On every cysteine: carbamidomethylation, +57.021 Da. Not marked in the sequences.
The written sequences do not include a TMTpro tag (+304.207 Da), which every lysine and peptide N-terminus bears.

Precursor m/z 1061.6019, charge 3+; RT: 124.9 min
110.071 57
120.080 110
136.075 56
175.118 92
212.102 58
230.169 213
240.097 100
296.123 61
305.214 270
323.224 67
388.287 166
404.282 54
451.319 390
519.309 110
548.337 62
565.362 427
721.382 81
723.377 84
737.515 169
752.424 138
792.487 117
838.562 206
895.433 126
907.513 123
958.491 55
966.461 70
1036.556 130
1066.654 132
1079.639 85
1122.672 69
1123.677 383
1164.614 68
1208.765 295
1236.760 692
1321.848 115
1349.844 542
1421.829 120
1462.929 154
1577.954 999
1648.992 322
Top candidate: KTPMGIILDALEQQEDNINK
How sure: 99%
PTMs: only the fixed ones
Elemental formula: C121[13C]21H239N29[15N]6O43S
Theoretical neutral mass: 3181.7838 Da
Precursor mass error: +0.0 ppm
Source protein: PRA1 family protein 3 (Arl6ip5, Q8R5J9)
Protein positions: 159-178
Taxon: Mus musculus
Order not fixed by the main ion series: P3-M4, L11-Q13, N17-I18
Fragment annotation: 1577.954 b9 | 1236.760 b6 | 1349.844 b7 | 565.362 y2 | 451.319 y1 | 1123.677 b5 | 1648.992 b10 | 1208.765 a6 | 305.214 tag ion | 838.562 b2 | 737.515 b1 | 1462.929 b8 | 1066.654 b4 | 1036.556 y6 | 907.513 y5 | 792.487 y4 | 1321.848 a7 | 1164.614 y7 | 548.337 y2-NH3

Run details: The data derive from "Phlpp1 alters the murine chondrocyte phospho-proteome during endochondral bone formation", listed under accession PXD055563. This one is from Mus musculus. Sample details: material: chondrocytes; extract: total protein (unenriched); fraction: 02. Enzyme: trypsin. The experiment used Orbitrap Fusion Lumos as its mass spectrometer.